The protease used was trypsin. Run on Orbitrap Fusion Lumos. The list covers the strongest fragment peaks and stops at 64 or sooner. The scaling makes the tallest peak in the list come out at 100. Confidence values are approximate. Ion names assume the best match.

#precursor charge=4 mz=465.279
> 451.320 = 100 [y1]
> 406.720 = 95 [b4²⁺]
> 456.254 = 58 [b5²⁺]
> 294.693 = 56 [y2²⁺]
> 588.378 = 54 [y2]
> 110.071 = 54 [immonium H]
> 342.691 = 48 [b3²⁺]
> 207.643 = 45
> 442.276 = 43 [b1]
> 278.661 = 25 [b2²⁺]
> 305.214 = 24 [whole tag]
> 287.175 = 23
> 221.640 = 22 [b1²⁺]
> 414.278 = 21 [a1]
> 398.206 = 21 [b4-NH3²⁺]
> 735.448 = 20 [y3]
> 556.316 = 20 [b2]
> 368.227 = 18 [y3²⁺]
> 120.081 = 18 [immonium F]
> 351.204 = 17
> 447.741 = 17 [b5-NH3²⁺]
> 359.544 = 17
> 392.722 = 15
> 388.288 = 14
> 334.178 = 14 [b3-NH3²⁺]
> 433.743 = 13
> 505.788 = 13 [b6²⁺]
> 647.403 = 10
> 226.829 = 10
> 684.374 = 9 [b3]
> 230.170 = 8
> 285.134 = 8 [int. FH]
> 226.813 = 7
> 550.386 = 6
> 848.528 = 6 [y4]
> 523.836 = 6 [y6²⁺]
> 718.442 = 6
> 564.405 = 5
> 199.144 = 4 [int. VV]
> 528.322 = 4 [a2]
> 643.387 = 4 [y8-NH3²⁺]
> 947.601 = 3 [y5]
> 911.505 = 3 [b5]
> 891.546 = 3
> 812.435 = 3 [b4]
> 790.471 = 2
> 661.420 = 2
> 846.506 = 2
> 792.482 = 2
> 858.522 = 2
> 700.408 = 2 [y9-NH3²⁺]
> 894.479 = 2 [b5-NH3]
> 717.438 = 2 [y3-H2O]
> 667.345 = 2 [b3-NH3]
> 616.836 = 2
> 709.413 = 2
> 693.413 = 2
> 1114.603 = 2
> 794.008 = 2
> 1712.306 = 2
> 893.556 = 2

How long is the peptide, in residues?
Length: 10 residues.

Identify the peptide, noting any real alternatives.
{"[TMTpro]-HNQQVVLFHK[TMTpro]": 0.99}

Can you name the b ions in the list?
b1, b2, b3, b4, b5 and b6.

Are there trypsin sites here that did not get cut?
None present.